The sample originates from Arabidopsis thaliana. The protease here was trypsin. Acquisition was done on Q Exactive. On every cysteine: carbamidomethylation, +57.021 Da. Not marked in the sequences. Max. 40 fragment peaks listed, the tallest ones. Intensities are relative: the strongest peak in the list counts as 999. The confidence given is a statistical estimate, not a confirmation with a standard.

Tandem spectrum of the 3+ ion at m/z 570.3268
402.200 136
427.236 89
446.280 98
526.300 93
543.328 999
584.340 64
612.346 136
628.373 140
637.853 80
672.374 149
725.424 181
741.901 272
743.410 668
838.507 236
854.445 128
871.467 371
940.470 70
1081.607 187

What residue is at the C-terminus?
Arginine, symbol R.

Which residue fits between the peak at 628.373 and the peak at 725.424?
Measured gap 97.051 versus residue mass 97.053: a match to proline (P).

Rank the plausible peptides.
LIGKTDPLQAEPGTIR
Estimated probability: 0.99
Other candidates: none

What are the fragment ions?
402.200  GKTD internal
427.236  y8-H2O 2+
446.280  y4
526.300  y5-NH3
543.328  y5
628.373  b6
672.374  y6
725.424  b7
741.901  y14 2+
743.410  y7
838.507  b8
854.445  y8-NH3
871.467  y8
1081.607  y10

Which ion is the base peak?
The m/z 543.328 peak is y5, meaning the last 5 residues (PGTIR), charge 1+.

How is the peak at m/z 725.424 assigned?
m/z 725.424 is identified as b7, representing the first 7 residues (LIGKTDP), charge 1+.